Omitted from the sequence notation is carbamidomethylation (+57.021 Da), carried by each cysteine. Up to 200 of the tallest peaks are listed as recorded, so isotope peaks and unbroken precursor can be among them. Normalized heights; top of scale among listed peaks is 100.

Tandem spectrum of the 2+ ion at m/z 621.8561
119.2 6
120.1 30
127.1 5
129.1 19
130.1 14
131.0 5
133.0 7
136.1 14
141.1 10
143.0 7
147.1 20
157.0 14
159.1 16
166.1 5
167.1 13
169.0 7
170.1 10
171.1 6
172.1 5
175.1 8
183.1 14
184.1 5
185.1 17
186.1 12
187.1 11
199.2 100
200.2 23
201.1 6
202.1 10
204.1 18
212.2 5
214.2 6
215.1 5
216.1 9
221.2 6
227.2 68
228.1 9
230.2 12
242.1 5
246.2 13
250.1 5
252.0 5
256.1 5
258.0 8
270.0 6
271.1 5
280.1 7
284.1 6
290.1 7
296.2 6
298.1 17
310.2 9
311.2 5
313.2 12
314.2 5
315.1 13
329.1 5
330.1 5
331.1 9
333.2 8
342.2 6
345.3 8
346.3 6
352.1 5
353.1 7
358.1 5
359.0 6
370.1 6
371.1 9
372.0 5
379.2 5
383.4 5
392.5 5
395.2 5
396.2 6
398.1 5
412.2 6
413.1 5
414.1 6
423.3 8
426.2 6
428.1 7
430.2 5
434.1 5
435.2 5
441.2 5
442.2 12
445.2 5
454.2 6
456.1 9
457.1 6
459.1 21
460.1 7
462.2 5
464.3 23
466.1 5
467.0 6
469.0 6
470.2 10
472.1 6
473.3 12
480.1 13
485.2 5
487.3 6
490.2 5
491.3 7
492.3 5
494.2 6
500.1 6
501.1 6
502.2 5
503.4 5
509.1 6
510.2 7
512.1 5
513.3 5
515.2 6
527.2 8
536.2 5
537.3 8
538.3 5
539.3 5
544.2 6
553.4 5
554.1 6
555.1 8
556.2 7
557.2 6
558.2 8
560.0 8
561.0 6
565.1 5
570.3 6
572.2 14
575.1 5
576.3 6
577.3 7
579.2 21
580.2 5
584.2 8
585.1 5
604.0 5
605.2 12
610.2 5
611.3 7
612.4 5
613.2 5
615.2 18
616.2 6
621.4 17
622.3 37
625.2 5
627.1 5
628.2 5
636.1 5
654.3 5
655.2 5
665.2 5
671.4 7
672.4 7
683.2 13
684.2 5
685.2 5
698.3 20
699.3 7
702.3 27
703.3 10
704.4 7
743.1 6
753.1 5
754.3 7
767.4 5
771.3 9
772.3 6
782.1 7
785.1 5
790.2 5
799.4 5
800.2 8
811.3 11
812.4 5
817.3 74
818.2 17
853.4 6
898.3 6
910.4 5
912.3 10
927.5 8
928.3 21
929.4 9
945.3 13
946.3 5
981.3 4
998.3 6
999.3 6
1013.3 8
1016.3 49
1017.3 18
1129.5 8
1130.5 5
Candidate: ILAQN[Deamidated]SGVNVVK
P(correct): 0.95
Modified residues: deamidation on N5
Formula: C54H95N15O18
Monoisotopic mass: 1241.6980 Da
Precursor error: -0.2 ppm
Measured neutral mass: 1241.698 Da
What each peak is:
147.1 → y1+
246.2 → y2+
459.1 → y4+
558.2 → y5+
615.2 → y6+
702.3 → y7+
817.3 → y8+
945.3 → y9+
473.3 → y9++
1016.3 → y10+
1129.5 → y11+
227.2 → b2+
298.1 → b3+
426.2 → b4+
898.3 → b9+
442.2 → y4-NH3+
928.3 → y9-NH3+
280.1 → b3-H2O+
610.2 → b6-H2O+
199.2 → a2+
460.1 → y4+ iso1
616.2 → y6+ iso1
703.3 → y7+ iso1
818.2 → y8+ iso1
929.4 → y9-NH3+ iso1
946.3 → y9+ iso1
1017.3 → y10+ iso1
1130.5 → y11+ iso1

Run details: Sample source (organism): Plasmodium berghei anka. Experimental condition: strain: ANKA; extract: anti-HA co-immunoprecipitation. Expect fragment mass errors of up to 0.5 m/z.